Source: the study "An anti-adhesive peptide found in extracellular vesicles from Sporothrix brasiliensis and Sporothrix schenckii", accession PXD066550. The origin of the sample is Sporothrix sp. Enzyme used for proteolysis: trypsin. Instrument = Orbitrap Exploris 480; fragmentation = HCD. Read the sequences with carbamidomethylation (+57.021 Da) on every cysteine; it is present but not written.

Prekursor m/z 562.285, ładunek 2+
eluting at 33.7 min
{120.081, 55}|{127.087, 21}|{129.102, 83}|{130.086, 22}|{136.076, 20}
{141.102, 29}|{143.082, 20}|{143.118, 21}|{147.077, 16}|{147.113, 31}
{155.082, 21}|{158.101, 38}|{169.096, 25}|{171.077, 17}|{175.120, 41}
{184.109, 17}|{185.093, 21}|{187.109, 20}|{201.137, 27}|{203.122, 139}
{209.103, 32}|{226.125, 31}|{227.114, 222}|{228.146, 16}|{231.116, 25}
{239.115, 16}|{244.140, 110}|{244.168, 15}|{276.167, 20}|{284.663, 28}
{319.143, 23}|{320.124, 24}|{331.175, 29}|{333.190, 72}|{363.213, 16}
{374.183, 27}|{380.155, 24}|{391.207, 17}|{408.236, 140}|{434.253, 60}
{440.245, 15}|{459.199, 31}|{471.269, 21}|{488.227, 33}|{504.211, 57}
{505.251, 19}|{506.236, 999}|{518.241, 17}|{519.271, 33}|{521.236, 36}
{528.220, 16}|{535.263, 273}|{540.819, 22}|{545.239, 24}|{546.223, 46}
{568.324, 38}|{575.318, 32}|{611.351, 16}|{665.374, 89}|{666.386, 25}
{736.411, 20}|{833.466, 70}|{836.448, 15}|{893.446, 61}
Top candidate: MVGNFASAQAK
Estimated probability: 35%
Lower-ranked matches: none
Neutral mass: 1122.555 Da
Marked peaks:
imm F 120.081
y1-H2O 129.102
y1-NH3 130.086
y1 147.113
a2 203.122
b2 231.116
y6 575.318
y9 893.446